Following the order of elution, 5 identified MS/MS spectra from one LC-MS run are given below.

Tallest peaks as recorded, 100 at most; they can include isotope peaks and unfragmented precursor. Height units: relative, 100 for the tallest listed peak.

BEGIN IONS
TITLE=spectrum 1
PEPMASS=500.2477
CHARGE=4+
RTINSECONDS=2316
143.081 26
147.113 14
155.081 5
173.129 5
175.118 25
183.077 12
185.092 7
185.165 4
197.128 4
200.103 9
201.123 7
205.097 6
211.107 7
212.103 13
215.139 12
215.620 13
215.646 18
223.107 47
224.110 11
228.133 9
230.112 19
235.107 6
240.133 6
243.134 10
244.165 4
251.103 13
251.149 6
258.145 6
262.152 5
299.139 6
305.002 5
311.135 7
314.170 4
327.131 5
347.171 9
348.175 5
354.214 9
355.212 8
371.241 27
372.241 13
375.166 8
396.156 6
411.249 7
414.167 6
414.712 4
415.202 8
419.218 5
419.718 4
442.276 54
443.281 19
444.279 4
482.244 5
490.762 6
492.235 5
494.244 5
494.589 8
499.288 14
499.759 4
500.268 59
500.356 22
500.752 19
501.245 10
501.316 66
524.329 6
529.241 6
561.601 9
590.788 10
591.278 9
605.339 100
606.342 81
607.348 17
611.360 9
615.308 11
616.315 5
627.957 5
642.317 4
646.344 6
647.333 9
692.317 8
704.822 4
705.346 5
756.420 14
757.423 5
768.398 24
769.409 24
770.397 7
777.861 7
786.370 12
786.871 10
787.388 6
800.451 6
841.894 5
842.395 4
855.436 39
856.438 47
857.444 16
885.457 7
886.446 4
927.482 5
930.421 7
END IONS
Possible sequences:
#1 VQAQYDIHITHTSDNQK, probability 90%
Assigned peaks:
147.11  y1
786.37  y13²⁺
786.87  y13²⁺ 13C
590.79  y10²⁺
591.28  y5
228.13  b2
647.33  y11²⁺
692.32  y6
415.20  y7²⁺
930.42  y8
211.11  b2-NH3
777.86  y13-NH3²⁺
258.15  y2-NH3
841.89  y14-NH3²⁺
842.40  y14-NH3²⁺ 13C

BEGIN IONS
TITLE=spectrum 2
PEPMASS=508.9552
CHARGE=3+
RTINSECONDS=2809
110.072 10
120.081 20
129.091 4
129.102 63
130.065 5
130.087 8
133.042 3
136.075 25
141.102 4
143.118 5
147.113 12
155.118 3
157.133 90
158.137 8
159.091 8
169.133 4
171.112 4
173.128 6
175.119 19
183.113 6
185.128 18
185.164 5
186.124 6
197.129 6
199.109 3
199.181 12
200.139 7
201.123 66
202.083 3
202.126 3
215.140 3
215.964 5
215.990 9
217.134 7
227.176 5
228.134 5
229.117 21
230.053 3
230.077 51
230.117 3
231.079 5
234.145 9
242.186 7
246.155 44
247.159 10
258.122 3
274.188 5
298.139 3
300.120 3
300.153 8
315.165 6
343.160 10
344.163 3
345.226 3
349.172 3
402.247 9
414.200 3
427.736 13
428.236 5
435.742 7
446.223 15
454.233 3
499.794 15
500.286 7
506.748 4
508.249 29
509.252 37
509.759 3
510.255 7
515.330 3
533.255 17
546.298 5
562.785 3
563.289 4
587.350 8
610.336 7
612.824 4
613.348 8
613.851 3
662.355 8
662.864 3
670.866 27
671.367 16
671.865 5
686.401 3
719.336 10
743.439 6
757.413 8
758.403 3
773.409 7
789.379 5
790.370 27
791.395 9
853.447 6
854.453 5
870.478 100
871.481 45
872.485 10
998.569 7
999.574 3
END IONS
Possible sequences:
#1 AIDNIKPSGNLQVR, probability 99%
Assigned peaks:
870.48  y8
157.13  a2
871.48  y8 13C
670.87  y12²⁺
175.12  y1
185.13  b2
671.37  y12²⁺ 13C
499.79  y9²⁺
343.16  IDN internal
872.49  y8 13C2
402.25  y3
158.14  a2 13C
300.15  b3
613.35  y11²⁺
662.36  y12-NH3²⁺
435.74  y8²⁺
998.57  y9
853.45  y8-NH3
854.45  y8-NH3 13C
671.87  y12²⁺ 13C2
274.19  y2
344.16  IDN internal 13C
686.40  y6
613.85  y11²⁺ 13C
515.33  y4
414.20  b4
999.57  y9 13C

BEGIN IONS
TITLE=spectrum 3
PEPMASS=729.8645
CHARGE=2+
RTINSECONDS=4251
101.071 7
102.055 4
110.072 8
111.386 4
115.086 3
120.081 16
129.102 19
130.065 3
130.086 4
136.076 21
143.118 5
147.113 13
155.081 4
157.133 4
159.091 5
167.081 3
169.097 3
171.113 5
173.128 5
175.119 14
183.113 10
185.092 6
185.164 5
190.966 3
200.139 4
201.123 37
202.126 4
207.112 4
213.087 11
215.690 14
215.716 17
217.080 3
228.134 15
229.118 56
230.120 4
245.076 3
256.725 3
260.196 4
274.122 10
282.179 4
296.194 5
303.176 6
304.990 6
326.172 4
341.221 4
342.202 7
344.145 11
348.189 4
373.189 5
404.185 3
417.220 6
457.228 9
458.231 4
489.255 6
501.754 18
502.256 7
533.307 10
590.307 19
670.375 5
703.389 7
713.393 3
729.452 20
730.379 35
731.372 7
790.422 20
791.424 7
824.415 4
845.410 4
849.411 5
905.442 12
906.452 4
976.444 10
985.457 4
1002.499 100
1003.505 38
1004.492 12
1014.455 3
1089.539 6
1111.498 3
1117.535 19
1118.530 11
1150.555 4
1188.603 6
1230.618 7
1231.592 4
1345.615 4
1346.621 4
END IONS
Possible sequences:
#1 LDIDPDSITWQR, probability 99%
Assigned peaks:
1002.50  y8
229.12  b2
1003.51  y8 13C
201.12  a2
790.42  y6
590.31  y4
1117.54  y9
501.75  y8²⁺
175.12  y1
905.44  y7
213.09  DP internal
1118.53  y9 13C
344.15  DID internal
457.23  b4
791.42  y6 13C
1230.62  y10
703.39  y5
101.07  imm. Q
342.20  b3
502.26  y8²⁺ 13C
489.26  y3
185.09  DP-CO internal
303.18  y2
159.09  imm. W
458.23  b4 13C
1345.62  y11
1346.62  y11 13C
906.45  y7 13C
326.17  IDP internal
202.13  a2 13C
985.46  y8-NH3
230.12  b2 13C

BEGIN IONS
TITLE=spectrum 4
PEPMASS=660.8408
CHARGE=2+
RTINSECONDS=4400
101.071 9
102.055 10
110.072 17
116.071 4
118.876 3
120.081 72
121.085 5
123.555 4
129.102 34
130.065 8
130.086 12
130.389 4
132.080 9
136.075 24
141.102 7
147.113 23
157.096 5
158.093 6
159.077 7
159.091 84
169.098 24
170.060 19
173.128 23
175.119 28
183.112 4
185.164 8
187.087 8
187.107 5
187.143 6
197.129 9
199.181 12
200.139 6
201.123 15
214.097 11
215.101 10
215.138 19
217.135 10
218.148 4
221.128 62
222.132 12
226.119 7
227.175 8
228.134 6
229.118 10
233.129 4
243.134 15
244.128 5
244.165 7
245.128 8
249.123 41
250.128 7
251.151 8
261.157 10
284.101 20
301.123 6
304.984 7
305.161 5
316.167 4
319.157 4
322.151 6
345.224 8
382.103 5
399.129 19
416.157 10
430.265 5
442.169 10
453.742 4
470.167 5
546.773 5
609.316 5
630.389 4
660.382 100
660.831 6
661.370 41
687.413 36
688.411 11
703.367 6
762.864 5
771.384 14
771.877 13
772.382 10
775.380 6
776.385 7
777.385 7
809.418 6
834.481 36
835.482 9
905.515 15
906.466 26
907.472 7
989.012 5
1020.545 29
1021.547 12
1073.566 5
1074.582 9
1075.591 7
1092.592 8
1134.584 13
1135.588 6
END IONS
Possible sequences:
#1 WNDAFGTAIGLR, probability 99%
Assigned peaks:
159.09  imm. W
120.08  imm. F
834.48  y8
687.41  y7
1020.55  y10
175.12  y1
284.10  b2-NH3
399.13  b3-NH3
905.52  y9
1134.58  y11
1021.55  y10 13C
688.41  y7 13C
416.16  b3
835.48  y8 13C
345.22  y3
301.12  b2
1135.59  y11 13C
158.09  y1-NH3
121.09  imm. F 13C
470.17  b4-NH3
630.39  y6

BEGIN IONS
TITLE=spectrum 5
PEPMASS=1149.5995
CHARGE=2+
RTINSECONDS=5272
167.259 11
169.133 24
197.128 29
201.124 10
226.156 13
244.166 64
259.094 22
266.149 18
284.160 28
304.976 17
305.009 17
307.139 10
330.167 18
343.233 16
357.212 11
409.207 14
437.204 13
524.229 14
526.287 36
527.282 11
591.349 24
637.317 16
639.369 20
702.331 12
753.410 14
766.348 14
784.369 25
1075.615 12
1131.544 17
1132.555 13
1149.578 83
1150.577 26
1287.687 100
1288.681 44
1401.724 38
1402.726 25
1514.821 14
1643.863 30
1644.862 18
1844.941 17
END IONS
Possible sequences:
#1 EEPVSLELNPDNTLGVTFVPK, probability 90%
Assigned peaks:
1287.69  y12
244.17  y2
1288.68  y12 13C
1401.72  y13
526.29  PVSLE internal
1643.86  y15
197.13  PV internal
284.16  PVS internal
784.37  b7
1402.73  y13 13C
591.35  y5
169.13  PV-CO internal
259.09  b2
639.37  PVSLEL internal
266.15  PVS-H2O internal
1644.86  y15 13C
330.17  SLE internal
343.23  y3
637.32  b6-H2O
524.23  b5-H2O
1514.82  y14
437.20  b4-H2O
226.16  y2-H2O
1075.62  y10
201.12  SL internal

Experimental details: The sample was digested using trypsin. Run on Q Exactive HF-X, fragmented with HCD.